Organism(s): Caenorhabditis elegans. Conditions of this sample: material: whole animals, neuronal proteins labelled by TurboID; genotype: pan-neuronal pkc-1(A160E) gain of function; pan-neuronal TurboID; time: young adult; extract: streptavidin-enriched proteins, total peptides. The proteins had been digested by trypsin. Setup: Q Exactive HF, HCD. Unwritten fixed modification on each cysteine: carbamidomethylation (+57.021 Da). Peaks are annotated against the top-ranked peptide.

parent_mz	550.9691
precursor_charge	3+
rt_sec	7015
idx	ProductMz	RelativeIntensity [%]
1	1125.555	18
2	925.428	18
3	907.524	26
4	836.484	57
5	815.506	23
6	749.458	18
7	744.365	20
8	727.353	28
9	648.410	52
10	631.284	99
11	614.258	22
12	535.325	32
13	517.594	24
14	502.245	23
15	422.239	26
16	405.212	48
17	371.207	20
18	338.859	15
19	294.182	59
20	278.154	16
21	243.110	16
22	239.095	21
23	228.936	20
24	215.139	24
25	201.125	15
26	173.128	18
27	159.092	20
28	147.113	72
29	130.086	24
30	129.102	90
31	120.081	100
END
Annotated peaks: 147.11 = y_1; 294.18 = y_2; 422.24 = y_3; 535.33 = y_4; 648.41 = y_5; 749.46 = y_6; 836.48 = y_7; 907.52 = y_8; 371.21 = b_3; 502.25 = b_4; 631.28 = b_5; 744.37 = b_6; 129.10 = y_1-18; 130.09 = y_1-17; 405.21 = y_3-17; 243.11 = b_4-17^2; 614.26 = b_5-17; 727.35 = b_6-17; 215.14 = internal TL; 120.08 = Imm-F
Interpretation: KNQMEIASTLLQFK
Posterior probability: 99%
Alternatives: -
Formula: C73H123N19O22S
Mass error: +2.7 ppm
Protein match: AO13 ankyrin (unc-44, Q17343)
Location: 633-646